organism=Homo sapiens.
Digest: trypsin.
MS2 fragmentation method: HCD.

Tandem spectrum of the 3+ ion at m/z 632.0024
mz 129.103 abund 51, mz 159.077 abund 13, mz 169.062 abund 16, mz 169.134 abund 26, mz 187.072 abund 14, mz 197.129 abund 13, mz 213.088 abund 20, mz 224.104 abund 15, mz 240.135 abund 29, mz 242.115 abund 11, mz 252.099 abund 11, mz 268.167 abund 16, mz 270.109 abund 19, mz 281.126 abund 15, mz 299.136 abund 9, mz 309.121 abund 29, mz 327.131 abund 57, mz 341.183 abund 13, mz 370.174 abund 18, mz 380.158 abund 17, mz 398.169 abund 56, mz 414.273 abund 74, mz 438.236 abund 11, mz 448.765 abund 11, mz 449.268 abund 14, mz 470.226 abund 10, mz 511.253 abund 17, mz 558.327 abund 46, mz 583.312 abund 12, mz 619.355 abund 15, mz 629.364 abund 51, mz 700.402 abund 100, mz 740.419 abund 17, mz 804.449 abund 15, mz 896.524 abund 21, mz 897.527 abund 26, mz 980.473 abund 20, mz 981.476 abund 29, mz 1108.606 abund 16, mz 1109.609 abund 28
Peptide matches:
1. EGTGALEKPDPVAAGSPGLK, probability 0.90
Modifications: none
Elemental formula: C82H136N22O29
Theoretical neutral mass: 1892.9844 Da
Cleavages seen: 7 of 19
Fragment matches: 129.103 (y1-H2O) | 159.077 (a2) | 169.062 (b2-H2O) | 169.134 (internal-PV-CO) | 187.072 (b2) | 197.129 (internal-PV) | 213.088 (internal-PD) | 224.104 (internal-GSP-H2O) | 242.115 (internal-GSP) | 268.167 (internal-PVA) | 270.109 (b3-H2O) | 299.136 (internal-GSPG) | 327.131 (b4-H2O) | 341.183 (internal-KPD) | 398.169 (b5-H2O) | 414.273 (y4) | 438.236 (internal-KPDP) | 448.765 (y10++) | 470.226 (internal-EKPD) | 511.253 (b6-H2O) | 558.327 (y6) | 629.364 (y7) | 700.402 (y8) | 896.524 (y10) | 980.473 (b10-H2O) | 1108.606 (y12)